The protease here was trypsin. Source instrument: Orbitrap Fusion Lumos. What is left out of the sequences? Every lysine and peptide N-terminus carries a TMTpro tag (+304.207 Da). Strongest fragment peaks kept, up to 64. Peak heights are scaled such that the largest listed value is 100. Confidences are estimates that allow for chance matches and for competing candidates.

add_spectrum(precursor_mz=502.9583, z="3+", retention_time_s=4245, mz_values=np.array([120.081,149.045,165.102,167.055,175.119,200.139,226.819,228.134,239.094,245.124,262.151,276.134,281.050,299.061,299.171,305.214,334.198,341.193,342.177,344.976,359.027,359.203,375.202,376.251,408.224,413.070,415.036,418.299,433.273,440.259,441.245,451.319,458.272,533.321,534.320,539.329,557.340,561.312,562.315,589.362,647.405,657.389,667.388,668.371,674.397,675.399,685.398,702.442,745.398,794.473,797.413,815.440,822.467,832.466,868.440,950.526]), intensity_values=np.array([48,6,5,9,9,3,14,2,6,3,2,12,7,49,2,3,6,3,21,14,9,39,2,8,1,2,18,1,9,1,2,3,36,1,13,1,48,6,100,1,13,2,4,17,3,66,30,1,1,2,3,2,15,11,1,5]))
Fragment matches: imm F = 120.081, y1 = 175.119, int QV-CO = 200.139, int QV = 228.134, y2-NH3 = 245.124, y2 = 262.151, int FQ = 276.134, tag ion = 305.214, y6-H2O 2+ = 334.198, y3-H2O = 341.193, y3-NH3 = 342.177, y3 = 359.203, int FQV = 375.202, b1 = 376.251, y7-NH3 2+ = 408.224, b2 = 433.273, y4-H2O = 440.259, y4-NH3 = 441.245, y4 = 458.272, a3 = 534.320, y5-H2O = 539.329, y5 = 557.340, b3 = 562.315, a4 = 647.405, b4-H2O = 657.389, y6-H2O = 667.388, y6-NH3 = 668.371, b4 = 675.399, y6 = 685.398, a5 = 794.473, y7-NH3 = 815.440, b5 = 822.467, y7 = 832.466, b6 = 950.526
Call: AGEIFQVVPSR (firm)
Mods: only the fixed ones
Formula: C62[13C]7H112N16[15N]2O19
Precursor mass error: +0.3 ppm
Intensity explained: 77%
Bonds covered: 10 of 10
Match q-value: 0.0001
Precursor neutral mass: 1505.853 Da
Residues whose order the peaks leave open: none